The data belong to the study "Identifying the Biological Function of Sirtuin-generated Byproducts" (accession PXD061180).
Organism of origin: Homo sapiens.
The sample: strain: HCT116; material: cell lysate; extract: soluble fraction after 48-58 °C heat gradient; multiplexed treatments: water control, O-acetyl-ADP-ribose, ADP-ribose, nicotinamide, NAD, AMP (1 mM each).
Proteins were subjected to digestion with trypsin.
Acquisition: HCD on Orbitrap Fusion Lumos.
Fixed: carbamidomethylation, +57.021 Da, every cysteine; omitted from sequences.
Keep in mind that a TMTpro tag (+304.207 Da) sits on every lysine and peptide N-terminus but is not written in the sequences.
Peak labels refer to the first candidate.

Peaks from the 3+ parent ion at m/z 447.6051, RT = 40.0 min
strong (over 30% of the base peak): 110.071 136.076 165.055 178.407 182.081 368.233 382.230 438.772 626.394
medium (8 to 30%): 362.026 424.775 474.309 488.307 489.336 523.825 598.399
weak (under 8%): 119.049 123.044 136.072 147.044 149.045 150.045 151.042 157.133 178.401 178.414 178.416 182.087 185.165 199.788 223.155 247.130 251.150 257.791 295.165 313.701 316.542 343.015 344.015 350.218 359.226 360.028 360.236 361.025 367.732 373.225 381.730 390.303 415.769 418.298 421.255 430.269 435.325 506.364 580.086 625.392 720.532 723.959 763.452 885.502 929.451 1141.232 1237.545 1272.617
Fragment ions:
110.071 imm. H
136.076 imm. Y
182.081 y1
223.155 int(HL-CO)
251.150 int(HL)
295.165 y2
313.701 b3(2+)
350.218 int(HLV)
373.225 b4-H2O(2+)
382.230 b4(2+)
390.303 a1
418.298 b1
421.255 int(HLVA)
438.772 b5(2+)
488.307 b6(2+)
489.336 b2
523.825 b7(2+)
598.399 a3
626.394 b3
763.452 b4
Proposed peptide: LAHHLVALY
Confidence: almost certain, 99%
Also possible: -
PTMs: only the fixed ones
Calculated monoisotopic mass: 1339.7937 Da
Precursor error: -0.2 ppm
Intensity explained: 61%
Backbone bonds with an ion: 8 of 8
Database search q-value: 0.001
Protein: DNA replication licensing factor MCM4 (MCM4, P33991)
Species: Homo sapiens
Neutral mass: 1339.793 Da